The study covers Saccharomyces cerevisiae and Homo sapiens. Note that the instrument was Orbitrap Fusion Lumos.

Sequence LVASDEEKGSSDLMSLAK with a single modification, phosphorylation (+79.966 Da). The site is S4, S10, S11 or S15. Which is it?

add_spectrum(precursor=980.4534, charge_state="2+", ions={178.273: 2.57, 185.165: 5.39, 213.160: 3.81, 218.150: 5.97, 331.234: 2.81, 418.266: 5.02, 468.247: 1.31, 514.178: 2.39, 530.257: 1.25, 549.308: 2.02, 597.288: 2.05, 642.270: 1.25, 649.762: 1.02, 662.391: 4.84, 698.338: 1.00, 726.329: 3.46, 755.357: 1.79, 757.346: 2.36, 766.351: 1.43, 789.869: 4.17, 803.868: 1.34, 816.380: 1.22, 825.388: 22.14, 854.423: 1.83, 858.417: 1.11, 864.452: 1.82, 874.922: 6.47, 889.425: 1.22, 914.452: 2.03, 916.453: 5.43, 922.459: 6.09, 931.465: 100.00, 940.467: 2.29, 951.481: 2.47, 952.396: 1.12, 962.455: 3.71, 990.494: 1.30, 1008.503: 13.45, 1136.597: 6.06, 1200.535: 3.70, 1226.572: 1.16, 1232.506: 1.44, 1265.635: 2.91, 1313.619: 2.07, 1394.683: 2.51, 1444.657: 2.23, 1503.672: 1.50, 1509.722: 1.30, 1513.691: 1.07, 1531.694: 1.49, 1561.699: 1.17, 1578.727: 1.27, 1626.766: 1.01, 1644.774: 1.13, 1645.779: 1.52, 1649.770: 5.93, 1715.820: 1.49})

y(10) at 1008.503, y(11) at 1136.597 and y(12) at 1265.635 can be explained by S4 but not by S10. Looking at y(10) at 1008.503, y(11) at 1136.597 and y(12) at 1265.635, the match is with S4, not with S11. With the modification on S4 there is a fit to y(4) at 418.266, y(10) at 1008.503 and y(11) at 1136.597; with it on S15 there is not. S4 bears the modification, and the peptide is LVAS[+79.9663]DEEKGSSDLMSLAK.

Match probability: 99%
Peak annotations: 185.165: a(2); 213.160: b(2); 218.150: y(2); 331.234: y(3); 418.266: y(4); 468.247: b(5)-H3PO4; 549.308: y(5); 597.288: b(6)-H3PO4; 649.762: b(12) 2+; 662.391: y(6); 726.329: b(7)-H3PO4; 755.357: y(14) 2+; 766.351: b(15)-H3PO4 2+; 789.869: y(15)-H3PO4 2+; 825.388: y(16)-H3PO4 2+; 854.423: b(8)-H3PO4; 858.417: b(17)-H3PO4 2+; 864.452: y(8); 874.922: y(17)-H3PO4 2+; 931.465: precursor-H3PO4 2+; 951.481: y(9); 952.396: b(8); 990.494: y(10)-H2O; 1008.503: y(10); 1136.597: y(11); 1200.535: b(12)-H3PO4; 1265.635: y(12); 1313.619: b(13)-H3PO4; 1394.683: y(13); 1444.657: b(14)-H3PO4; 1509.722: y(14); 1531.694: b(15)-H3PO4; 1578.727: y(15)-H3PO4; 1644.774: b(16)-H3PO4; 1645.779: b(16)-H3PO4 isotope; 1649.770: y(16)-H3PO4; 1715.820: b(17)-H3PO4